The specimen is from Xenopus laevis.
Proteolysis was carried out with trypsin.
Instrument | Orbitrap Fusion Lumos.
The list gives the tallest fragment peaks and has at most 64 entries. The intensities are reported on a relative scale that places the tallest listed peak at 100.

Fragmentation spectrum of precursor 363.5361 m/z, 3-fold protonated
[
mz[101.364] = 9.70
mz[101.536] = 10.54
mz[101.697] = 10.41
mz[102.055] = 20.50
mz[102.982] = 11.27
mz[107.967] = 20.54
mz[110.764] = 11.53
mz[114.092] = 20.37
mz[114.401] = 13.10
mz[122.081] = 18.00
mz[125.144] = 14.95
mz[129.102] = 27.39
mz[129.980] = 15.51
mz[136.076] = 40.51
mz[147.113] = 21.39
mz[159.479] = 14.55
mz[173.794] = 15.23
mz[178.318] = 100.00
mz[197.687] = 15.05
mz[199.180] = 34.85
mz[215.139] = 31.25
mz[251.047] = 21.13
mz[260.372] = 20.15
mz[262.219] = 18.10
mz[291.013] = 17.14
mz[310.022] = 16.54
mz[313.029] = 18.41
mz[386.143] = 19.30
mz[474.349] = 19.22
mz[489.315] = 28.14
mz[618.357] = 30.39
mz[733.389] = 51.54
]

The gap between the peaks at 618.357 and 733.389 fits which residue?
Gap: 115.032 | Match: aspartate (D) | Residue mass: 115.027

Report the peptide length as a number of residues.
9 residues long.

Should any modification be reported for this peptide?
No, none.

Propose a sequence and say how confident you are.
LLEDESVRK
Conf.: 98%

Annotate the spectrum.
* 102.055 = imm E
* 129.102 = y1-H2O
* 147.113 = y1
* 199.180 = a2
* 489.315 = y4
* 618.357 = y5
* 733.389 = y6

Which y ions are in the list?
y1, y4, y5 and y6.

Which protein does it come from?
Bifunctional 3'-5' exonuclease/ATP-dependent helicase WRN (wrn, O93530), residues 121 to 129 (other genes whose proteins hold it: 2).

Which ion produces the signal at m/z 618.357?
The m/z 618.357 peak is y5, meaning the last 5 residues (ESVRK), charge 1+.